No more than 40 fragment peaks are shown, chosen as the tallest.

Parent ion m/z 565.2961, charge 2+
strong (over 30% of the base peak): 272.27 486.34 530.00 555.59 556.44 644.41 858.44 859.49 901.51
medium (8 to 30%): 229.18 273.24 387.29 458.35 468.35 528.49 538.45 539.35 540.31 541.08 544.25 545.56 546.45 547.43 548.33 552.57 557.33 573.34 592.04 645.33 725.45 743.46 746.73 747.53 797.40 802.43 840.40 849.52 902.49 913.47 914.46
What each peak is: 272.27 y2 +PR, 387.29 y3 +D, 573.34 y5 +SV, 644.41 y6 +A, 901.51 y9 +SGI, 229.18 b2 +VE, 743.46 b8, 858.44 b9 +D, 725.45 b8-H2O, 840.40 b9-H2O, 458.35 a5, 468.35 b5-H2O or y4-H2O, 486.34 y4 or b5, 556.44 precursor-H2O^2, 645.33 y6 isotope, 859.49 b9 isotope, 902.49 y9 isotope
Candidate: VESGIASVDPR
Conf.: 99%
Competing matches: -
Modifications: none
Elemental formula: C47H80N14O18
Monoisotopic mass: 1128.5775 Da
Matched intensity: 59%
Residues whose order the peaks leave open: V1-E2, S3-I5, S7-V8, P10-R11

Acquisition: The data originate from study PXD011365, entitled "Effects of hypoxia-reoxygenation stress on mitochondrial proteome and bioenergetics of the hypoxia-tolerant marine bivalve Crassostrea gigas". The sample analysed here came from Magallana gigas. Conditions of this sample: material: gill mitochondria; extract: phosphoprotein-enriched mitochondrial proteins. The peptides result from digestion with trypsin. Expect fragment mass errors of up to 0.5 m/z.